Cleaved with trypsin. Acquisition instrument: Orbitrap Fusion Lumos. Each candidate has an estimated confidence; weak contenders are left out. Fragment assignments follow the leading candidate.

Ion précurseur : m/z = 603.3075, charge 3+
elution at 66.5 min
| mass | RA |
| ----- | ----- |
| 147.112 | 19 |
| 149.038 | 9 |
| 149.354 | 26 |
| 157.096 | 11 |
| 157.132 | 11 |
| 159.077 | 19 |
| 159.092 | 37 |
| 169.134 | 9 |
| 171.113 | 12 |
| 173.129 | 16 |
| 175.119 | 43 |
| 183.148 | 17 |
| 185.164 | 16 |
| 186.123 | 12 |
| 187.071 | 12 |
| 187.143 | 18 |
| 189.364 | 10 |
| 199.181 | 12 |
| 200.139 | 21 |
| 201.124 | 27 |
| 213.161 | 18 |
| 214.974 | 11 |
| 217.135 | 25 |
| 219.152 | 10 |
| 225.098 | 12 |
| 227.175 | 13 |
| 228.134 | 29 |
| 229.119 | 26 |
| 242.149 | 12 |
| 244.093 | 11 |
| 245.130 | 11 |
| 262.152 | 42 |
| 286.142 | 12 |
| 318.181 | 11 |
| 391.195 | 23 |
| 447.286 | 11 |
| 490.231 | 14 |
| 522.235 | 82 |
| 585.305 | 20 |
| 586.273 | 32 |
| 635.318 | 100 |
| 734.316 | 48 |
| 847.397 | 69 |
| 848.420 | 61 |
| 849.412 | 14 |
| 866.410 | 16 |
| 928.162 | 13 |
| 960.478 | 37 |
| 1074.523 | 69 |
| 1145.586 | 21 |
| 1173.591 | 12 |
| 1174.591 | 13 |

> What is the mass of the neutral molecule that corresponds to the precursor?
Neutral mass = 3 × (m/z − 1.00728) = 1806.901 Da.

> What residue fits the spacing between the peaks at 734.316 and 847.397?
The match is leucine or isoleucine (L/I): gap 113.081, residue mass 113.084.

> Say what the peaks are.
y1 +R 175.119, y2 +S 262.152, y3 +Q[Deamidated] 391.195, y4 +M 522.235, y5 +L 635.318, b2 +DA 187.071, b6 734.316, b7 +I 847.397, b8 +L 960.478, b9 +N 1074.523, b10 +V 1173.591, a2 159.077, internal-VL-CO 185.164, internal-IL-CO 199.181, internal-LN-CO 200.139, internal-VL 213.161, internal-LM-CO 217.135, internal-IL 227.175, internal-LN 228.134, internal-LM 245.130, b10 isotope 1174.591

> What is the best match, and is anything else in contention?
#1 DAFRDEILNVLMQ[Deamidated]SR (confidence 99%)

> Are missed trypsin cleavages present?
Cleavage was missed after R4, for a total of 1.

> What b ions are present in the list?
b2, b6, b7, b8, b9 and b10.

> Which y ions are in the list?
y1, y2, y3, y4 and y5.